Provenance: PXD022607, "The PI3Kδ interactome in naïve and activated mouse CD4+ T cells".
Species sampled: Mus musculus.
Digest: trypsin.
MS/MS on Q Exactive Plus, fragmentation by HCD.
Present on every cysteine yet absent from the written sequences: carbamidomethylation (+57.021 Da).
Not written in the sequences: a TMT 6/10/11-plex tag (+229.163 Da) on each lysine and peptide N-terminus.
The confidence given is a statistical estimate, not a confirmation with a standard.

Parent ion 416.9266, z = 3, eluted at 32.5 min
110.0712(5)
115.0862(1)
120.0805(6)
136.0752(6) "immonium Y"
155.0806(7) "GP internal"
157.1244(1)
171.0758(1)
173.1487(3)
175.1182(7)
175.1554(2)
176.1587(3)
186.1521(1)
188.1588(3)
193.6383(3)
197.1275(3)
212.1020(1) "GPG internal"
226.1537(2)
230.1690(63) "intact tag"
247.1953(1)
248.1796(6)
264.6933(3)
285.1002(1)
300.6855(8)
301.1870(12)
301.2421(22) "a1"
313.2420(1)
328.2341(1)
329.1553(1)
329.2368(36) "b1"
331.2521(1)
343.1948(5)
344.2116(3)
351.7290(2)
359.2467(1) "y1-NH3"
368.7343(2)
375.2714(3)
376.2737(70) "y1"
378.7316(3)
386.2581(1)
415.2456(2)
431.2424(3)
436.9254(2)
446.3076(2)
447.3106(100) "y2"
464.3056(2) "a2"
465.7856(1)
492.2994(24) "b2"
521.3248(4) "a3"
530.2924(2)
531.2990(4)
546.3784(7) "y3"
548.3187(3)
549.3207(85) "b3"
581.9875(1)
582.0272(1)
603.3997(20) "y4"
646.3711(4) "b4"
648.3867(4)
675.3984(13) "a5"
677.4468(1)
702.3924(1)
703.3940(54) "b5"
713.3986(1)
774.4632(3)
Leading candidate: VYGPGVAK [99%]
Modifications: only the fixed ones
Elemental formula: C53[13C]8H99N11[15N]2O14
Monoisotopic mass: 1247.7644 Da
Precursor mass error: -5.1 ppm
Explained intensity: 80%
Cleavages seen: 7 of 7
Source protein: Filamin-A (Flna, Q8BTM8)
Position in protein: 774-781